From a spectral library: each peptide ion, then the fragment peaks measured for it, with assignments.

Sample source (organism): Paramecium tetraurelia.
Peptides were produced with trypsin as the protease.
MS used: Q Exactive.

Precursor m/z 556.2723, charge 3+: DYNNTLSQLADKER
101.075	7	?
110.072	6	?
122.082	7	?
129.102	28	?
130.084	6	?
136.076	44	Imm-Y
147.111	16	?
173.127	13	?
175.120	12	y1
187.143	27	internal TL-28
188.065	4	?
191.082	5	?
200.142	5	?
201.108	4	?
206.081	4	?
212.067	4	?
215.137	6	internal TL
216.096	12	internal NT
223.155	6	?
229.094	11	internal NN
233.107	13	?
247.075	10	?
251.102	100	a2
261.115	6	?
279.099	8	b2
289.049	91	?
292.165	7	?
295.080	4	?
306.254	4	?
310.176	67	?
312.116	5	?
330.141	5	internal NNT
389.181	4	?
425.204	12	?
432.258	17	y3
435.234	4	?
473.751	19	y8^2
530.297	9	y9^2
537.256	4	?
547.284	11	y4
571.810	5	y10-18^2
580.816	10	y10^2
586.825	6	?
598.300	7	?
605.340	10	?
618.320	26	y5
629.328	5	y11-17^2
637.836	7	y11^2
650.351	9	?
677.341	8	?
686.345	12	y12-17^2
694.861	12	y12^2
699.343	16	?
725.398	8	?
731.404	25	y6
842.441	4	y7-17
846.414	7	?
859.463	12	y7
911.472	4	?
929.462	4	y8-17
933.552	4	?
946.496	47	y8
1059.576	18	y9
1160.620	4	y10
Reliability: confident, 99%

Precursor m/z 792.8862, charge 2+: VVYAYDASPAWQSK
104.054	16	?
110.073	19	?
116.746	4	?
122.082	31	?
129.103	56	y1-18
131.081	4	?
136.076	95	Imm-Y
144.064	6	?
147.114	17	y1
159.092	6	Imm-W
171.150	47	a2
199.145	49	b2
207.114	27	?
211.129	9	?
226.121	7	?
234.140	19	y2
235.102	15	?
239.111	6	?
247.075	8	?
249.052	17	?
251.088	11	?
253.102	18	?
257.125	4	?
262.140	27	?
267.064	7	?
279.099	6	internal YD
290.229	4	?
292.166	7	?
317.186	9	?
321.132	22	?
325.186	7	?
334.178	20	?
337.126	100	?
344.194	16	b3-18
352.198	4	?
353.182	17	?
362.206	54	b3
433.244	9	b4
449.689	4	?
483.236	7	internal PAWQ
492.194	5	?
537.798	4	?
540.293	8	?
548.280	24	y4
560.278	7	?
570.265	6	internal PAWQS
607.222	7	?
625.864	33	?
659.266	6	?
673.360	25	?
686.982	6	?
716.374	78	y6
735.335	6	?
786.448	48	?
794.984	47	?
803.398	26	y7
874.439	28	y8
899.526	25	?
972.445	6	y9-17
989.465	37	y9
1012.617	24	?
1152.530	44	y10
1223.549	16	b11
1386.612	6	y12
Reliability: confident, 99%